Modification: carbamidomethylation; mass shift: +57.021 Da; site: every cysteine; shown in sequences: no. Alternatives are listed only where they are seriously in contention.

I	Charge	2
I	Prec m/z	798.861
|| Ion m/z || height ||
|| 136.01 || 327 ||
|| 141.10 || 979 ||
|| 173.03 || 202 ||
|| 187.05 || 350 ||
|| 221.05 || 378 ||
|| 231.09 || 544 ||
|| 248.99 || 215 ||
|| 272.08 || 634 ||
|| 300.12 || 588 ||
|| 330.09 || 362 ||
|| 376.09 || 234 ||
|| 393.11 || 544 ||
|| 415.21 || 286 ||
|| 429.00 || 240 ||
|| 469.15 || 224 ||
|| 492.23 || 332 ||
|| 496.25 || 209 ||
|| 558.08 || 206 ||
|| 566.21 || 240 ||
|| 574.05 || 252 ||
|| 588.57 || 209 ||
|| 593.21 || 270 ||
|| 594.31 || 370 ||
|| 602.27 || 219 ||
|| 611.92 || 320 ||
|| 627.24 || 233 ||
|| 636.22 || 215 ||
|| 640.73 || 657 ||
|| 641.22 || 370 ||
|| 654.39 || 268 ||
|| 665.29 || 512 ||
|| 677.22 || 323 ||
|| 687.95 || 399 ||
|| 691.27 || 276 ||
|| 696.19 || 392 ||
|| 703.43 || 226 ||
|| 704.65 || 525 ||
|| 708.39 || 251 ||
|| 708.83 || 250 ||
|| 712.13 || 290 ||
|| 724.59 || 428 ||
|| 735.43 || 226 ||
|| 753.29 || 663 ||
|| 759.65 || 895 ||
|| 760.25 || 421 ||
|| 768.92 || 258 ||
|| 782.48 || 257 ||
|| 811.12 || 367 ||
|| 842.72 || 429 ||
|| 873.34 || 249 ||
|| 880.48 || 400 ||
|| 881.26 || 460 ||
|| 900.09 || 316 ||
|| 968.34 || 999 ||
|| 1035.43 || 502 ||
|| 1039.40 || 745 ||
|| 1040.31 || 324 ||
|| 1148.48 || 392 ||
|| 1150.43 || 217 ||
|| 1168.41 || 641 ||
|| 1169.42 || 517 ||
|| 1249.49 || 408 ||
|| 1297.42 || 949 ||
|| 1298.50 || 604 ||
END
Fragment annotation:
y3 +SMR: 393.11
y4 +V: 492.23
y5 +T: 593.21
y6 +C: 753.29
y7 +Q: 881.26
y8 +S: 968.34
y9 +A: 1039.40
y10 +E: 1168.41
y11 +E: 1297.42
b2 +LW: 300.12
b3 +E: 429.00
b4 +E: 558.08
y3-17: 376.09
y10-18: 1150.43
a2: 272.08
y9 iso1: 1040.31
y10 iso1: 1169.42
y11 iso1: 1298.50
Best match: LWEEASQCTVSMR
Confidence in the match: near certain, 99%
PTMs: only the fixed ones | Calculated mass: 1595.7072 Da | Explained intensity: 36% | Backbone bonds with an ion: 9 of 12 | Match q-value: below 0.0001 | Organism: Trichodesmium erythraeum | Measured neutral mass: 1595.707 Da

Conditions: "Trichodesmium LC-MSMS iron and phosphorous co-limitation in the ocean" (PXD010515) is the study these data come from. Organism(s): Trichodesmium erythraeum IMS101. Recorded for this sample: strain: IMS101. Digestion protease: trypsin. Instrument for these spectra: Orbitrap Fusion. MS2 resolution: low (0.5 m/z tolerance).